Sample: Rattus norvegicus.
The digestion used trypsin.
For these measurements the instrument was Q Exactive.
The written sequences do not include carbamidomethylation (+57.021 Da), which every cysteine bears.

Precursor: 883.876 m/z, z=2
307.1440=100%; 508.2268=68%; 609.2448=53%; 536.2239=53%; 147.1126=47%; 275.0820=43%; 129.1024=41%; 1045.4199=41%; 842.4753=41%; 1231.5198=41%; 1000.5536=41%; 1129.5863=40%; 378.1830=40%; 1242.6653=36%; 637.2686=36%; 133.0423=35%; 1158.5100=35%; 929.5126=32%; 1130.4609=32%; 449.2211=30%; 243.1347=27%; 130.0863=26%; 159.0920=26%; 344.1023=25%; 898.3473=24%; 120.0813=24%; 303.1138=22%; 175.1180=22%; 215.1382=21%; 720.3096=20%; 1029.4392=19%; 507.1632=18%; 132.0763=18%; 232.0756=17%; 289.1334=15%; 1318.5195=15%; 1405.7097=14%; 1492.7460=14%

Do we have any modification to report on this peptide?
Yes, it is modified: cyclisation to pyroglutamate on the N-terminus.

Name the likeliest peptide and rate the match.
[Gln->pyro-Glu]-QTWHTTCFICAACK 0.99

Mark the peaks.
307.14 y2, 508.23 a4, 609.24 y5, 536.22 b4, 147.11 y1, 129.10 y1-H2O, 1045.42 b8, 1231.52 y10, 378.18 y3, 637.27 b5, 133.04 C(cam) immonium, 1158.51 b9, 1130.46 y9, 449.22 y4, 130.09 y1-NH3, 159.09 W immonium, 898.35 b7, 120.08 F immonium, 303.11 int(CAA), 720.31 b6-H2O, 1029.44 y8, 232.08 int(CA), 289.13 y2-H2O, 1318.52 b10

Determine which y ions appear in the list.
y1, y2, y3, y4, y5, y8, y9 and y10.